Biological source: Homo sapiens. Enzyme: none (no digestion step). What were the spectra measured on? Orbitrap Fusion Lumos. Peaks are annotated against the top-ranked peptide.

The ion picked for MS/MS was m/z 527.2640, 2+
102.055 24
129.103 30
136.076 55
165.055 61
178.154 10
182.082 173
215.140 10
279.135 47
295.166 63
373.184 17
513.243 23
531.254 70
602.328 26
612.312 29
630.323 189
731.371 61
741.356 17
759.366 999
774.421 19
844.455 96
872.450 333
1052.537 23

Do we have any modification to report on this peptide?
No modifications to list.

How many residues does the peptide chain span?
Its length is 9 residues.

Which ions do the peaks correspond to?
182.082 is y1 | 295.166 is y2 | 373.184 is b3 | 531.254 is b5 | 630.323 is b6 | 759.366 is b7 | 872.450 is b8 | 513.243 is b5-H2O | 612.312 is b6-H2O | 741.356 is b7-H2O | 602.328 is a6 | 731.371 is a7 | 844.455 is a8 | 102.055 is imm E | 136.076 is imm Y

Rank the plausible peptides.
RTDGTVEIY (99%)

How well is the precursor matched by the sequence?
Compared with the calculated m/z (527.2642), the error amounts to -0.4 ppm.

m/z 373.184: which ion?
That's b3 at m/z 373.184, in other words the first 3 residues (RTD), charge 1+.